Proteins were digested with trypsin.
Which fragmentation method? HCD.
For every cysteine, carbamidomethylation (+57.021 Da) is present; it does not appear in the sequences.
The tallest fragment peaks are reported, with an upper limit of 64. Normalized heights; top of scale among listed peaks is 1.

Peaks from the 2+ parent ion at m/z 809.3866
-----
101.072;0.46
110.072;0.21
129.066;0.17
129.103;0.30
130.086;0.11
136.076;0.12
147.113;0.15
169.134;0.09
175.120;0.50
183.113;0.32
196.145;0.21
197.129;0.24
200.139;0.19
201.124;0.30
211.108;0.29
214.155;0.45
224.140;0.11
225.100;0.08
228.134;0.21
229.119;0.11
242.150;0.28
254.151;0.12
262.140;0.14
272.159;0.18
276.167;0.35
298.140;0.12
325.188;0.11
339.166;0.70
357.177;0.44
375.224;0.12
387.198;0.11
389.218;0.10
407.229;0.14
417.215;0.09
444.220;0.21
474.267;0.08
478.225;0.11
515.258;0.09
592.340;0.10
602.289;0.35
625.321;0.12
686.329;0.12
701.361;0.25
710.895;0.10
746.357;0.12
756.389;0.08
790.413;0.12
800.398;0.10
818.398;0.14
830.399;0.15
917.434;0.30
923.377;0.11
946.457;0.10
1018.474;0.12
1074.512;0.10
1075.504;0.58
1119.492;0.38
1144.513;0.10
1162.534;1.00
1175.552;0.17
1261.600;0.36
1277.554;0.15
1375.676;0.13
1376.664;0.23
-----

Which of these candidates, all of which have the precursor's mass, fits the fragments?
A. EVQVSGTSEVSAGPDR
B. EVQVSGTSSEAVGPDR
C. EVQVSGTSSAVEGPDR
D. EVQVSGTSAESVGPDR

A

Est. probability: 99%
Explained peaks: 101.072 is Q immonium | 129.066 is int AG | 175.120 is y1 | 200.139 is int VQ-28 | 201.124 is a2 | 211.108 is b2-18 | 228.134 is int VQ | 229.119 is b2 | 339.166 is b3-18 | 357.177 is b3 | 387.198 is y3 | 444.220 is y4 | 515.258 is y5 | 602.289 is y6 | 686.329 is y14-18(2+) | 701.361 is y7 | 830.399 is y8 | 917.434 is b9 | 1018.474 is y10 | 1075.504 is y11 | 1144.513 is y12-18 | 1162.534 is y12 | 1261.600 is y13